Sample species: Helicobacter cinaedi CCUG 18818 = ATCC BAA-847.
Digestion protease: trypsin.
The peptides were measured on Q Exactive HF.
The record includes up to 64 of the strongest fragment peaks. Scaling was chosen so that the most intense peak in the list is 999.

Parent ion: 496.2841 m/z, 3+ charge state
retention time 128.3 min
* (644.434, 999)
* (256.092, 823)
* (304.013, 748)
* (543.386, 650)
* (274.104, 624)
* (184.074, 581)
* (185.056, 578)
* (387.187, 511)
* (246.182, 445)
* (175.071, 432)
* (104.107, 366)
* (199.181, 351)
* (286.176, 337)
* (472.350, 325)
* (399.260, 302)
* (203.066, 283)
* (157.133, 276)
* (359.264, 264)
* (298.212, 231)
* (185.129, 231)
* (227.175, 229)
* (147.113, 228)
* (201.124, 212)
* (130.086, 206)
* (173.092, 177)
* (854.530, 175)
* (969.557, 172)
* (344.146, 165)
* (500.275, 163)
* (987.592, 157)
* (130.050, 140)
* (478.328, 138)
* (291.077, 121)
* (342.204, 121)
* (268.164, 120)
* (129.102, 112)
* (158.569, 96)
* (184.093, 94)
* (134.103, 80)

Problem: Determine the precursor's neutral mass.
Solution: The m/z less the proton mass (1.00728), all multiplied by 3, is 1485.830 Da.

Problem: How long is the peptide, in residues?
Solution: A total of 14 residues.

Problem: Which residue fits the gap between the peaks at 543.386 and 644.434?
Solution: The spacing comes out at 101.048. That corresponds to threonine (T), residue mass 101.048.

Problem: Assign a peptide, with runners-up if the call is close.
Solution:
1. DSALLDDLTALLVK (prob. 0.99)

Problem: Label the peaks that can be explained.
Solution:
129.102  y1-H2O
130.086  y1-NH3
147.113  y1
157.133  int. AL-CO
173.092  int. TA
175.071  a2
185.056  b2-H2O
185.129  int. AL
199.181  int. LL-CO
203.066  b2
227.175  int. LL
246.182  y2
256.092  b3-H2O
268.164  int. LTA-H2O
274.104  b3
286.176  int. LTA
298.212  int. ALL
342.204  int. LLD
344.146  int. LDD
359.264  y3
387.187  b4
399.260  int. LTAL
472.350  y4
500.275  b5
543.386  y5
644.434  y6
854.530  y8-H2O
969.557  y9-H2O